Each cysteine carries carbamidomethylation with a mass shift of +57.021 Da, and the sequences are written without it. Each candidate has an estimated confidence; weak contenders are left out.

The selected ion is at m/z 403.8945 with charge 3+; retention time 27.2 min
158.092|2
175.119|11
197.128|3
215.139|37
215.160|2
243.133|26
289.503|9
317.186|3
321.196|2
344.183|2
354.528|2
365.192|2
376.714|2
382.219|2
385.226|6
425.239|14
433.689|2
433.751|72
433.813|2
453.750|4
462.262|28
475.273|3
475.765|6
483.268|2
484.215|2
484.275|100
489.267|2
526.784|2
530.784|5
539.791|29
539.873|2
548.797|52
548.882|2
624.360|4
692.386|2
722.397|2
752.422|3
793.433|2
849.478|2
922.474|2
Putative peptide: LETPQRPAAAR
Probability correct: 99%
Modifications: none | Calculated mass: 1208.6626 Da | Precursor mass error: -0.7 ppm | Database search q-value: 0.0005 | Species: Mus musculus | Precursor neutral mass: 1208.662 Da | Order not fixed by the main ion series: R6-A10
Assignments:
158.092|2 y1-NH3
175.119|11 y1
197.128|3 ?
215.139|37 a2
215.160|2 ?
243.133|26 b2
289.503|9 y8+++
317.186|3 ?
321.196|2 y6++
344.183|2 b3
354.528|2 ?
365.192|2 ?
376.714|2 y7-NH3++
382.219|2 int(PQR)
385.226|6 y7++
425.239|14 y8-NH3++
433.689|2 ?
433.751|72 y8++
433.813|2 ?
453.750|4 ?
462.262|28 ?
475.273|3 y9-H2O++
475.765|6 y9-NH3++
483.268|2 int(TPQR)
484.215|2 ?
484.275|100 y9++
489.267|2 ?
526.784|2 ?
530.784|5 ?
539.791|29 y10-H2O++
539.873|2 ?
548.797|52 y10++
548.882|2 ?
624.360|4 y6-NH3
692.386|2 ?
722.397|2 ?
752.422|3 y7-NH3
793.433|2 ?
849.478|2 ?
922.474|2 ?

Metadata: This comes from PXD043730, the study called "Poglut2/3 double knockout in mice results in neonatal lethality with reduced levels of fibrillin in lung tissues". Source organism: Mus musculus. Protease used: trypsin. Run on Q Exactive, fragmented with HCD.